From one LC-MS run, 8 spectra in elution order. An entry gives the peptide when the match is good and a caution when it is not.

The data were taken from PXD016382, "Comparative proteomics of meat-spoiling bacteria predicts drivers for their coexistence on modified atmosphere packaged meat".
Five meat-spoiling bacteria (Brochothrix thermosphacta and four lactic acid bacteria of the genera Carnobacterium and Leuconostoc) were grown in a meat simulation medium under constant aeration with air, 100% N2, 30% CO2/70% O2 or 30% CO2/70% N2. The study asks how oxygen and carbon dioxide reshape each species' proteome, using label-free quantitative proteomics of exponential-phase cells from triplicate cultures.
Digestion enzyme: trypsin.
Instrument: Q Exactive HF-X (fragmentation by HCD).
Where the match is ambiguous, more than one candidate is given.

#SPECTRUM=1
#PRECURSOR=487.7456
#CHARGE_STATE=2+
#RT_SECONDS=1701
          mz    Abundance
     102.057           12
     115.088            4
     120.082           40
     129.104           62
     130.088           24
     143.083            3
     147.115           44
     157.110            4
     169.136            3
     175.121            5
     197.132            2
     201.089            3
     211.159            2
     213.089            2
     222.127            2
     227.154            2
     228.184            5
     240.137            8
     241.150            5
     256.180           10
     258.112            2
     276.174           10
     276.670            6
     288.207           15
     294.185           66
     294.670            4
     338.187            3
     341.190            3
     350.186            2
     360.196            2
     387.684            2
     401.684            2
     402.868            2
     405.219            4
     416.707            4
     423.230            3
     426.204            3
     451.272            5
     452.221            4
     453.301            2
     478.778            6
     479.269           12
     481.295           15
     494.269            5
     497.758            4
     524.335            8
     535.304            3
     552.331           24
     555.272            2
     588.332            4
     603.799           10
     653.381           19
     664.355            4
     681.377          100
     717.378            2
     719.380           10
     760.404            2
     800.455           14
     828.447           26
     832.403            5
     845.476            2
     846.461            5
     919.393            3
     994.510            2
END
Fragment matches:
- y(1) +R, 175.121
- y(2) +Y, 338.187
- y(3) +I, 451.272
- y(4) +H, 588.332
- y(4)++, 294.670
- y(5) +E, 717.378
- y(6) +D, 832.403
- y(6)++, 416.707
- y(7)++ +A, 452.221
- b(2) +AA, 143.083
- b(3) +D, 258.112
- y(1)-H2O, 157.110
- y(5)-H2O++, 350.186
- a(2), 115.088
- imm. E, 102.057
Candidates:
  AADEHIYR (fairly confident)
PTMs: none
Theoretical neutral mass: 973.4617 Da
Precursor error: +15.3 ppm
Share of listed intensity explained: 9%
Termini: one end was not made by the enzyme

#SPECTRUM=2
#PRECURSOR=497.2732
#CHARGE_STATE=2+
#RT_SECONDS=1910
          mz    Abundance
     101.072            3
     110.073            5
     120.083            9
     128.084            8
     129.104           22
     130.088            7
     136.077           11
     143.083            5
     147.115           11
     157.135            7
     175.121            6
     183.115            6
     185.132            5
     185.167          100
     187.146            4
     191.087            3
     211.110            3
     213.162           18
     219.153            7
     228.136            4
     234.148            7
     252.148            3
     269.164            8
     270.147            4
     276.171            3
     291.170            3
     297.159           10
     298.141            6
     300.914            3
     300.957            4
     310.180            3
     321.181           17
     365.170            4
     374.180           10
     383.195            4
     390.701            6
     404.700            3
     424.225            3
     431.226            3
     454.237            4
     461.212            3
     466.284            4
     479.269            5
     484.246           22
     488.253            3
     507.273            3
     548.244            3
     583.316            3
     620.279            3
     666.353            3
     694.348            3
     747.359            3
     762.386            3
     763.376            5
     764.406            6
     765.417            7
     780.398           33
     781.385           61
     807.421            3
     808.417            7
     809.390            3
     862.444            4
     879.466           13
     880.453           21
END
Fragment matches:
- y(1) +K, 147.115
- y(2) +S, 234.148
- y(3) +S, 321.181
- y(4) +Y, 484.246
- y(5) +V, 583.316
- y(7) +N(-17.03)T, 781.385
- y(8) +V, 880.453
- b(2) +LV, 213.162
- b(3) +N(-17.03), 310.180
- y(1)-H2O, 129.104
- y(1)-NH3, 130.088
- y(6)-H2O, 666.353
- y(7)-H2O, 763.376
- y(8)-H2O, 862.444
- a(2), 185.167
- int VN(-17.03)T, 298.141
- int N(-17.03)TVY, 461.212
- imm. Y, 136.077
Candidates:
  LVN(-17.03)TVYSSK (leaning)

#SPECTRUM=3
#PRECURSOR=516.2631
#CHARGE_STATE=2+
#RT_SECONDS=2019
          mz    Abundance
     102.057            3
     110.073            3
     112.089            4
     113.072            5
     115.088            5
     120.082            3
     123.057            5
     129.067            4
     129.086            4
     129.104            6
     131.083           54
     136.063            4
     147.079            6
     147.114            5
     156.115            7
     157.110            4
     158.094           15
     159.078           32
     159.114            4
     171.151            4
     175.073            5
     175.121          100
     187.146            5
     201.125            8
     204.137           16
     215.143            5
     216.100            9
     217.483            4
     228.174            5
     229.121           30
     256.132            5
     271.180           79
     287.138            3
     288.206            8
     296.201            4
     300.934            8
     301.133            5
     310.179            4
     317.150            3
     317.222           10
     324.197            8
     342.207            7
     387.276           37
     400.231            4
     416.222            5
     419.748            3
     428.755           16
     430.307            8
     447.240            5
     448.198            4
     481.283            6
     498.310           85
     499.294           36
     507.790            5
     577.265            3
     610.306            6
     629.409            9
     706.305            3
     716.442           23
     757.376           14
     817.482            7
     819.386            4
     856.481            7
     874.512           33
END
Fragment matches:
- y(1) +K, 147.114
- y(2) +Y, 310.179
- y(3) +H, 447.240
- y(4) +Y, 610.306
- y(5) +F, 757.376
- b(2) +SS, 175.073
- y(1)-H2O, 129.104
- b(3)-H2O, 256.132
- a(2), 147.079
- imm. H, 110.073
- imm. F, 120.082
Candidates:
  SSVFYHYK via the M+1 peak (fairly confident)
PTMs: none
Theoretical neutral mass: 1029.4920 Da
Share of listed intensity explained: 8%

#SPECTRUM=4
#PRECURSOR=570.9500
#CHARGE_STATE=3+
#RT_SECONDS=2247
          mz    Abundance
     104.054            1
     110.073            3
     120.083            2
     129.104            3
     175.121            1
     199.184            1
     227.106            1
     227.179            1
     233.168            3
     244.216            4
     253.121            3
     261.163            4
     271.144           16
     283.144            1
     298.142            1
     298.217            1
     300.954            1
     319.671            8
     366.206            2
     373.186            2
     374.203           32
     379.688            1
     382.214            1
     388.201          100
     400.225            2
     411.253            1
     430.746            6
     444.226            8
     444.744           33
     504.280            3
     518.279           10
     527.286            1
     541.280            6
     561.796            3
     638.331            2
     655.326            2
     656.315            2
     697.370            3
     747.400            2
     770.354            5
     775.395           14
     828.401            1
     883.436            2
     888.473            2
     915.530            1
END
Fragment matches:
- y(1) +R, 175.121
- y(3) +VH, 411.253
- y(5) +ED, 655.326
- y(6) +D, 770.354
- y(7) +I, 883.436
- y(11)++, 656.315
- b(4), 400.225
- b(7) +PEA, 697.370
- b(8) +M, 828.401
- b(3)-H2O, 283.144
- b(4)-H2O, 382.214
- imm. M, 104.054
- imm. H, 110.073
Candidates:
  GDKVPEAMIDEDVHR (fairly confident)
PTMs: none
Theoretical neutral mass: 1709.8043 Da
Precursor error: +13.9 ppm
Share of listed intensity explained: 9%
Termini: one end was not made by the enzyme

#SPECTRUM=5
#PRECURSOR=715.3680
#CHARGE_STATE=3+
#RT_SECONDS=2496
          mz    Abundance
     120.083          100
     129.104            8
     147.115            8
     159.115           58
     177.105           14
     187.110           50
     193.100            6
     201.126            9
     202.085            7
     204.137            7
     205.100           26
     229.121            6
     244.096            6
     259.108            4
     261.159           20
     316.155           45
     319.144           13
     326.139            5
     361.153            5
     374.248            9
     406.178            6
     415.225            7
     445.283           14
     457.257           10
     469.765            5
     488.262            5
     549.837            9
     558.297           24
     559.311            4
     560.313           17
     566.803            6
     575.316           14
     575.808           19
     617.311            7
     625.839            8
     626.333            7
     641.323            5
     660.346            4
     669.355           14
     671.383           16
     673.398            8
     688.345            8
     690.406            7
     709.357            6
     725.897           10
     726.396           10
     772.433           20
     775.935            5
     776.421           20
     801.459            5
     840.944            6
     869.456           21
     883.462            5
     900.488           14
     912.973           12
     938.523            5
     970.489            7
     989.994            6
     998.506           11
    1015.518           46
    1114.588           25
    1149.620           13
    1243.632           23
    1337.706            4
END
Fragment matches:
- y(1) +K, 147.115
- y(8)++, 488.262
- b(9), 938.523
- b(18)-H2O++, 989.994
- precursor-NH3+++, 709.357
Candidates:
  IINASGPWVDDLRELDDSK via the M+1 peak (doubtful)
  IIN(+0.98)ASGPWVDDLRELDDSK (doubtful)
The extra dalton could be deamidation or an isotope peak.

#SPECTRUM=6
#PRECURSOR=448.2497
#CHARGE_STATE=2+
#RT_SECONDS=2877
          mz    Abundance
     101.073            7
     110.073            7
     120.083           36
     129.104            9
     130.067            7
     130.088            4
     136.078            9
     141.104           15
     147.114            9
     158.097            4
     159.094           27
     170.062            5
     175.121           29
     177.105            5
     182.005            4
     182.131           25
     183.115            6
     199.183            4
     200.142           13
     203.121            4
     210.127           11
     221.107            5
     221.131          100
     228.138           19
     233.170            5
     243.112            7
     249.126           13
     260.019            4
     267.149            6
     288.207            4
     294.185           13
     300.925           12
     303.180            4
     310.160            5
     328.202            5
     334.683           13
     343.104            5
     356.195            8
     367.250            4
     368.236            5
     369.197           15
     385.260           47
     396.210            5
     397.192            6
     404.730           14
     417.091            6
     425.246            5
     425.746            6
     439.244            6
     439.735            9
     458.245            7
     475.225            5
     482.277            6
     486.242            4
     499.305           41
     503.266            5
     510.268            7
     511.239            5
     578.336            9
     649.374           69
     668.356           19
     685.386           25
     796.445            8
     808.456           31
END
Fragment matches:
- y(1) +R, 175.121
- y(2) +I, 288.207
- y(3) +P, 385.260
- y(4) +N, 499.305
- y(5) +W, 685.386
- b(3) +N(-17.03)LW, 397.192
- b(4) +N, 511.239
- y(1)-NH3, 158.097
- y(3)-H2O, 367.250
- y(3)-NH3, 368.236
- y(4)-NH3, 482.277
- y(5)-NH3, 668.356
- y(5)-NH3++, 334.683
- a(2), 183.115
- a(3), 369.197
- precursor-H2O++, 439.244
- precursor-NH3++, 439.735
- imm. W, 159.094
Candidates:
  N(-17.03)LWNPIR (tentative)

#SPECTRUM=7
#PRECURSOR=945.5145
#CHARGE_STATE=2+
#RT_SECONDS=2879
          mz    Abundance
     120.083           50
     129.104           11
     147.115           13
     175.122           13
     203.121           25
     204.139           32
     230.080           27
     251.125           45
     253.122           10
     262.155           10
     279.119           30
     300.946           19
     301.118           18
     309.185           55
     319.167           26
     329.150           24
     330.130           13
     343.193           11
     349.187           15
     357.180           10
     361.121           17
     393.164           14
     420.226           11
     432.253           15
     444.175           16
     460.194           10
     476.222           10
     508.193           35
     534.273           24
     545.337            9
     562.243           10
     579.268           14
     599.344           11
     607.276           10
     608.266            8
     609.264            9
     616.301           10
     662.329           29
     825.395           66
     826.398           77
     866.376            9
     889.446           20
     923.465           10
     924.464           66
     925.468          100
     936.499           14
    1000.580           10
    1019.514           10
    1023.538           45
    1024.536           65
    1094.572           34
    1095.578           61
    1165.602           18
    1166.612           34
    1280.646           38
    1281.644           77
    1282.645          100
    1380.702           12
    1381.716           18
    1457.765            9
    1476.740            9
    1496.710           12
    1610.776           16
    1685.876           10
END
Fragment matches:
- y(1) +K, 147.115
- y(2) +G, 204.139
- y(3) +D, 319.167
- y(4) +I, 432.253
- y(5) +L, 545.337
- y(10), 1000.580
- b(2) +WR, 343.193
- b(7), 889.446
- b(11)++, 616.301
- b(13) +LL, 1457.765
- b(15) +ID, 1685.876
- y(1)-H2O, 129.104
- precursor-NH3++, 936.499
Candidates:
  WRPNATYPSGTLLIDGK via the M+1 peak (fairly confident)
PTMs: none
Theoretical neutral mass: 1887.9843 Da
Share of listed intensity explained: 11%

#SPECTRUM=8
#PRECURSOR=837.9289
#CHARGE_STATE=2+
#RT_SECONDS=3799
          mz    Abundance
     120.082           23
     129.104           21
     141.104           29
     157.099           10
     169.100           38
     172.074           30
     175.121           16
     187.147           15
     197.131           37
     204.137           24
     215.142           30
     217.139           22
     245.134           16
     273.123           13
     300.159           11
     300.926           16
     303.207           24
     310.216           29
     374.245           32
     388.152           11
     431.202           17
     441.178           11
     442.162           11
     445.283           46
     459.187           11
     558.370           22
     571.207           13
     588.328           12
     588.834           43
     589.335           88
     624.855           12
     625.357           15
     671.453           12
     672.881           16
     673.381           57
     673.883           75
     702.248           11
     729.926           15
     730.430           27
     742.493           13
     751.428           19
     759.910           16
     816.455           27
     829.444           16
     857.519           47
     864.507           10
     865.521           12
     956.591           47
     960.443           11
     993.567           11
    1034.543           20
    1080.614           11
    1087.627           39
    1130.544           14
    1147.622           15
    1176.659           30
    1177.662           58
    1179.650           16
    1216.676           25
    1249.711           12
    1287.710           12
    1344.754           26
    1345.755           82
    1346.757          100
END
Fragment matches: none
Candidates: not identified